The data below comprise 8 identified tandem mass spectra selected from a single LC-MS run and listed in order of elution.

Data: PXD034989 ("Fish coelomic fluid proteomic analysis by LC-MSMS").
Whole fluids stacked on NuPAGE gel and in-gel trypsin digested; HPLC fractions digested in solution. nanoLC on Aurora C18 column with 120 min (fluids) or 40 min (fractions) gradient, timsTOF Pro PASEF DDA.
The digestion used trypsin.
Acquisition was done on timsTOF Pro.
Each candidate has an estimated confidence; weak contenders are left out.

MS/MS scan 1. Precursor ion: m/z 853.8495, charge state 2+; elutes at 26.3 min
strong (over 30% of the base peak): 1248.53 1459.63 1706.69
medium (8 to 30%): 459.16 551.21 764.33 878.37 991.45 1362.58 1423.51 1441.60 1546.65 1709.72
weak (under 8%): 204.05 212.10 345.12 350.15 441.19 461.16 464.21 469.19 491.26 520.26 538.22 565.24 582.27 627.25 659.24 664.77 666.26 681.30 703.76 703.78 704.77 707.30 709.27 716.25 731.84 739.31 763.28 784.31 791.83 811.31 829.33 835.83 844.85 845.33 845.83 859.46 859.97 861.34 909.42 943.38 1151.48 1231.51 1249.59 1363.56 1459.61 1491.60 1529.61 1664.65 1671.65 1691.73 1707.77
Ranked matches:
  C(cam)SPNPC(cam)LNGGVC(cam)DEK [99%]
Explained intensity: 74%
Precursor neutral mass: 1705.684 Da
Peak labels: 551.21 (y4); 707.30 (y6); 764.33 (y7); 878.37 (y8); 991.45 (y9); 1151.48 (y10); 1248.53 (y11); 1362.58 (y12); 1459.63 (y13); 1546.65 (y14); 345.12 (b3); 459.16 (b4); 716.25 (b6); 829.33 (b7); 943.38 (b8); 861.34 (y8-NH3); 1231.51 (y11-NH3); 1441.60 (y13-H2O); 811.31 (b7-H2O); 844.85 (prec-H2O²⁺); 845.33 (prec-NH3²⁺); 1706.69 (prec); 469.19 (internal PNPC(cam)); 582.27 (internal PNPC(cam)L)

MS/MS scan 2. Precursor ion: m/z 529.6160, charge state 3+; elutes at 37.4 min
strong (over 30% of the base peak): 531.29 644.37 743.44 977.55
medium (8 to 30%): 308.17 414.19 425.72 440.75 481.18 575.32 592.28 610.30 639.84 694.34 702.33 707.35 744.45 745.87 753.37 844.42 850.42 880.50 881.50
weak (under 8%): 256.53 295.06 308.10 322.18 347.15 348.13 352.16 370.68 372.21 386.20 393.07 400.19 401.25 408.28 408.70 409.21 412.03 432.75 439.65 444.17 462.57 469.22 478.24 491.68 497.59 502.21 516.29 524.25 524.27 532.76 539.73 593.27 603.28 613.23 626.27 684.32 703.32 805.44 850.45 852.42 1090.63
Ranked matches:
  NSAHSLPHVLGAIDR [90%]
Explained intensity: 51%
Precursor neutral mass: 1585.826 Da
Peak labels: 531.29 (y5); 644.37 (y6); 743.44 (y7); 880.50 (y8); 440.75 (y8²⁺); 977.55 (y9); 1090.63 (y10); 610.30 (b6); 707.35 (b7); 592.28 (b6-H2O); 593.27 (b6-NH3); 414.19 (b8-NH3²⁺); 881.50 (y8 13C)

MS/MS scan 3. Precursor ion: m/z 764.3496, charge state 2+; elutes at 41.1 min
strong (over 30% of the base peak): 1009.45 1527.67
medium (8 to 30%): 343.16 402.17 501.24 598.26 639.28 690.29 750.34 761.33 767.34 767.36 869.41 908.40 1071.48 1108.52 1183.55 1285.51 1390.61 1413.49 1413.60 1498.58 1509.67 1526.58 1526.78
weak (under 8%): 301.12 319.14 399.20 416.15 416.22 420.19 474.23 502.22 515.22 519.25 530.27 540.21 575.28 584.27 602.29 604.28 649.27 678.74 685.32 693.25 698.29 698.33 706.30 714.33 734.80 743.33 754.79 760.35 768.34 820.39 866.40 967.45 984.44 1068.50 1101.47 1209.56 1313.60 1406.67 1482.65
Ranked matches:
  FGNTVTFAC(cam)NPGSR [99%]
Explained intensity: 35%
Precursor neutral mass: 1526.685 Da
Peak labels: 416.22 (y4); 530.27 (y5); 690.29 (y6); 761.33 (y7); 908.40 (y8); 1009.45 (y9); 1108.52 (y10); 1209.56 (y11); 319.14 (b3); 420.19 (b4); 519.25 (b5); 767.36 (b7); 399.20 (y4-NH3); 743.33 (y7-H2O); 301.12 (b3-H2O); 402.17 (b4-H2O); 501.24 (b5-H2O); 502.22 (b5-NH3); 602.29 (b6-H2O); 750.34 (b7-NH3); 820.39 (b8-H2O)
Likely interfering peptide: VDEDTTVQVDM(ox)MK/2 at m/z 763.84, with 540.21 (y4); 639.28 (y5); 767.34 (y6); 866.40 (y7); 967.45 (y8); 1068.50 (y9)

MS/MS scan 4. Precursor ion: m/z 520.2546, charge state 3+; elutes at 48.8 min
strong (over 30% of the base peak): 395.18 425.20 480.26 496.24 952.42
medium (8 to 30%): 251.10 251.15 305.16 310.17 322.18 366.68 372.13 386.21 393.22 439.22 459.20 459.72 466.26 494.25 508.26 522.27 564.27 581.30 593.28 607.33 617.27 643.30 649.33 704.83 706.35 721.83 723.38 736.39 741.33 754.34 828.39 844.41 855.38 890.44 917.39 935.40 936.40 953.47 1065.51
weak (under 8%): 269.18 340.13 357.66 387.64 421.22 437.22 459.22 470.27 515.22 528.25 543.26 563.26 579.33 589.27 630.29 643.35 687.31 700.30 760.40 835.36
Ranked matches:
  VWAHLPNC(cam)TSAFR [99%]
Explained intensity: 46%
Precursor neutral mass: 1557.742 Da
Peak labels: 322.18 (y2); 393.22 (y3); 480.26 (y4); 581.30 (y5); 741.33 (y6); 855.38 (y7); 952.42 (y8); 1065.51 (y9); 494.25 (b4); 607.33 (b5); 305.16 (y2-NH3); 564.27 (y5-NH3); 935.40 (y8-NH3); 593.28 (y10-NH3²⁺); 721.83 (y12-NH3²⁺); 466.26 (a4); 579.33 (a5); 372.13 (internal PNC(cam)); 395.18 (internal WAH); 508.26 (internal WAHL)

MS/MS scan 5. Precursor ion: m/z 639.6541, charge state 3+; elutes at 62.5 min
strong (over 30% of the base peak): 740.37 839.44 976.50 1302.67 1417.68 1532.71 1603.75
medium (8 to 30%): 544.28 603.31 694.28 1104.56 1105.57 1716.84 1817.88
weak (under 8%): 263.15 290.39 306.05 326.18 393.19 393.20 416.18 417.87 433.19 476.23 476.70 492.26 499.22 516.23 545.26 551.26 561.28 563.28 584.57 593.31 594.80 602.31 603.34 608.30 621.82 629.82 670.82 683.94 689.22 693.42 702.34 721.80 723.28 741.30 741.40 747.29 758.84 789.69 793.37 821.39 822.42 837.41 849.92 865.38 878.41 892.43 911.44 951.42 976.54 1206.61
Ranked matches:
  VTIADDPTQHVFTVSMR [99%]
Explained intensity: 66%
Precursor neutral mass: 1915.940 Da
Peak labels: 393.19 (y3); 492.26 (y4); 593.31 (y5); 740.37 (y6); 839.44 (y7); 976.50 (y8); 1104.56 (y9); 603.31 (y10²⁺); 1302.67 (y11); 1417.68 (y12); 1532.71 (y13); 1603.75 (y14); 1716.84 (y15); 1817.88 (y16); 822.42 (y7-NH3); 594.80 (y10-NH3²⁺); 793.37 (y14-H2O²⁺); 849.92 (y15-H2O²⁺)

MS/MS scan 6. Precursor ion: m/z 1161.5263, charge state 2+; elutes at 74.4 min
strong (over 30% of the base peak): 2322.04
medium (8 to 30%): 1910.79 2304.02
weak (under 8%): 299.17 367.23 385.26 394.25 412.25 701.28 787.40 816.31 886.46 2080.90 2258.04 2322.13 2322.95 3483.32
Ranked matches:
  QIGIPYDVQYTDIDYM(ox)EDK [90%]
Explained intensity: 84%
Precursor neutral mass: 2321.038 Da
Peak labels: 701.28 (y5); 816.31 (y6); 1910.79 (y15); 2080.90 (y17); 299.17 (b3); 412.25 (b4); 787.40 (b7); 886.46 (b8); 394.25 (b4-H2O); 2322.04 (prec)

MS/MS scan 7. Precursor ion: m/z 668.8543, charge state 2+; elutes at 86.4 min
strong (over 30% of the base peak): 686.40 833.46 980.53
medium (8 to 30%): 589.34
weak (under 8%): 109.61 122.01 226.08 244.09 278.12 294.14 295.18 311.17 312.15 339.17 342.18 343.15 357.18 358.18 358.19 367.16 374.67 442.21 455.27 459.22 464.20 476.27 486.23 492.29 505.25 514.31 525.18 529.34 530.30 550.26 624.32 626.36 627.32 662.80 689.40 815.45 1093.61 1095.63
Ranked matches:
  ENIFFPPFIGR [99%]
Explained intensity: 82%
Precursor neutral mass: 1335.694 Da
Peak labels: 492.29 (y4); 589.34 (y5); 295.18 (y5²⁺); 686.40 (y6); 833.46 (y7); 980.53 (y8); 1093.61 (y9); 244.09 (b2); 357.18 (b3); 226.08 (b2-H2O); 339.17 (b3-H2O); 486.23 (b4-H2O); 342.18 (internal FPP)

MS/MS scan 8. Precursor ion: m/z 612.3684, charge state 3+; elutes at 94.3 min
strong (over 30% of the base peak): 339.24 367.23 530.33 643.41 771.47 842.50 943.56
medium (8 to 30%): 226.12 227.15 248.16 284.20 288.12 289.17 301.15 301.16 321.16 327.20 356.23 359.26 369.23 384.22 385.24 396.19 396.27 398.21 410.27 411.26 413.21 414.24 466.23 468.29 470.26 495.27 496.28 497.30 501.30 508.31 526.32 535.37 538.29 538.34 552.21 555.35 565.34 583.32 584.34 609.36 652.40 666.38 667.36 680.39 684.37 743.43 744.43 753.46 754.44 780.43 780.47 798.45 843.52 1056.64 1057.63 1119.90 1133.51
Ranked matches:
  ELGILGPVITAQIGNVIK [99%]
Explained intensity: 48%
Precursor neutral mass: 1834.083 Da
Peak labels: 359.26 (y3); 530.33 (y5); 643.41 (y6); 771.47 (y7); 842.50 (y8); 943.56 (y9); 1056.64 (y10); 526.32 (b5); 680.39 (b7); 754.44 (y7-NH3); 508.31 (b5-H2O); 565.34 (b6-H2O); 652.40 (a7); 284.20 (internal LGI); 327.20 (internal NVI); 367.23 (internal LGPV); 384.22 (internal IGNV); 385.24 (internal VITA); 411.26 (internal PVIT); 413.21 (internal QIGN); 1057.63 (y10 13C)